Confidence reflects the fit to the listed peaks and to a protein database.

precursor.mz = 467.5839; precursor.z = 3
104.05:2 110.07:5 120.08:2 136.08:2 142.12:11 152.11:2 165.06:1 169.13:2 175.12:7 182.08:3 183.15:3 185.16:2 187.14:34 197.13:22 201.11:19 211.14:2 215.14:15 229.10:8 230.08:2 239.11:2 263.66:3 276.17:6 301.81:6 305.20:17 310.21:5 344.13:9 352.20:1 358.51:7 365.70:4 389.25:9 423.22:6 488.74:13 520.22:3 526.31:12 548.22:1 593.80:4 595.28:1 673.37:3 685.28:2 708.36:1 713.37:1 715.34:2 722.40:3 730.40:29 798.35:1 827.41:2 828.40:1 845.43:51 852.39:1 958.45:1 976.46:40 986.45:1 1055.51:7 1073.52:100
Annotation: 104.05 is immonium M, 110.07 is immonium H, 120.08 is immonium F, 175.12 is y1, 183.15 is int(LP-CO), 187.14 is a2, 197.13 is b2-H2O, 201.11 is int(PM-CO), 211.14 is int(LP), 215.14 is b2, 229.10 is int(PM), 263.66 is y4++, 276.17 is y2, 310.21 is b3-H2O, 344.13 is int(PMD), 352.20 is int(HLT), 358.51 is y9+++, 365.70 is y6++, 389.25 is y3, 423.22 is y7++, 488.74 is y8++, 526.31 is y4, 548.22 is int(PMDGF), 593.80 is y10++, 673.37 is y5, 685.28 is int(PMDGFH), 713.37 is y6-NH3, 730.40 is y6, 827.41 is y7-H2O, 828.40 is y7-NH3, 845.43 is y7, 958.45 is y8-H2O, 976.46 is y8, 1055.51 is y9-H2O, 1073.52 is y9
Call: ITLPMDGFHLTR - 99%
Molecular formula: C63H101N17O17S
Explained intensity: 87%
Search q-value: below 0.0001
Protein match: Phosphoribulokinase/uridine kinase domain-containing protein (SMACR_05577, A0A8S8ZCX4)
Precursor neutral mass: 1399.730 Da
Peptide ends: one end was not made by the enzyme

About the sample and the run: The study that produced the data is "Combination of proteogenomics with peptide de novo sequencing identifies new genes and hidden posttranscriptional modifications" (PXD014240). The sample was obtained from Sordaria macrospora. Protein cleavage by trypsin.